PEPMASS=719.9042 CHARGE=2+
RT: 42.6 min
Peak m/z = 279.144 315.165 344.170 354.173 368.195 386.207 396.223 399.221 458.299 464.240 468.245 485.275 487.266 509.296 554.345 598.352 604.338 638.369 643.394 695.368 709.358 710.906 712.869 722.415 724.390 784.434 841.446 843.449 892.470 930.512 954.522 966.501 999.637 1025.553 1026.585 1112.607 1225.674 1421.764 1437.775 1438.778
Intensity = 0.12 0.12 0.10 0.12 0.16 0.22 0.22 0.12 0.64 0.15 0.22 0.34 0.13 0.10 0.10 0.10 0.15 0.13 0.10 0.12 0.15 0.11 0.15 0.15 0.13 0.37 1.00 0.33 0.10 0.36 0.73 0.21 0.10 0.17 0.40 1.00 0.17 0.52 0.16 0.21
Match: VNLSAIGYYPLTK
How sure: 99%
Modifications: none
Monoisotopic mass: 1437.7868 Da
Precursor mass error: +4.9 ppm
Matched intensity: 54%
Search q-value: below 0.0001
Protein match: Surface antigen (SAMN05444388_101790, A0A1M5HBN5)
Position in protein: 262-274
Observed mass: 1437.794 Da
Order taken from the database: V1-N2, P10-K13
Fragment assignments: 315.165 [internal NLS], 396.223 [b4-H2O], 458.299 [y4], 468.245 [b5-NH3], 485.275 [b5], 598.352 [b6], 604.338 [y5-NH3], 710.906 [precursor-H2O 2+], 784.434 [y6], 841.446 [y7], 954.522 [y8], 1025.553 [y9], 1112.607 [y10], 1225.674 [y11]

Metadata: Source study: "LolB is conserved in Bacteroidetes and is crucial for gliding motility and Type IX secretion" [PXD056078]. Sampled organism(s): Flavobacterium johnsoniae. Cleaved with trypsin. Instrument used: timsTOF Pro.